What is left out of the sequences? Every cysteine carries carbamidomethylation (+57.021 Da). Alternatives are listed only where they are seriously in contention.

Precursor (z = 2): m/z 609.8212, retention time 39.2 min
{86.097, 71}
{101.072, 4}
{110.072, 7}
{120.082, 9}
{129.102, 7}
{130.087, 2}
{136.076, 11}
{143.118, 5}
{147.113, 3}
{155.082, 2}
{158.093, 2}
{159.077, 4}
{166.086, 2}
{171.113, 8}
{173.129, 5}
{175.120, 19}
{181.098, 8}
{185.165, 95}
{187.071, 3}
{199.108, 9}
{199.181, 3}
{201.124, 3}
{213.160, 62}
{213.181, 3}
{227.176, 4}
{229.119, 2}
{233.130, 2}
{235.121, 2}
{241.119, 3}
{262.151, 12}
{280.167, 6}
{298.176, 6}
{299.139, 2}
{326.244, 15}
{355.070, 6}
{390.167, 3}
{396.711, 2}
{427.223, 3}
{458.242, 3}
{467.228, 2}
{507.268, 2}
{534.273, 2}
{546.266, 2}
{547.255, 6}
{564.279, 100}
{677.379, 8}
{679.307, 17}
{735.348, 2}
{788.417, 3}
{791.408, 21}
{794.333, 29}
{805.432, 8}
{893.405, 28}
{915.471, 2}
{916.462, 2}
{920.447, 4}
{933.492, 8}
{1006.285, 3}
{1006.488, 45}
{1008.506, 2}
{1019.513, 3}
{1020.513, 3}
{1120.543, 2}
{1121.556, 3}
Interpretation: VILVDDPYER, firm
Mods: none
Precursor error: -1.1 ppm
Neutral mass: 1217.628 Da
Order not shown by the fragments: V1-I2, Y8-E9
Ions assigned:
immonium L/I: 86.10
immonium Y: 136.08
y1-NH3: 158.09
y1: 175.12
a2: 185.17
internal-IL-CO: 199.18
b2: 213.16
internal-IL: 227.18
b3: 326.24
internal-PYE: 390.17
y3: 467.23
y4-H2O: 546.27
y4-NH3: 547.26
y4: 564.28
y5: 679.31
y6: 794.33
y7: 893.41
y8: 1006.49

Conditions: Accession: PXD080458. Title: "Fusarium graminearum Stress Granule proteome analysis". The biological source of the sample is Fusarium graminearum. Recorded for this sample: extract: stress granule-enriched fraction. The peptides come from proteins digested with trypsin. The mass spectrometer used for acquisition was Q Exactive.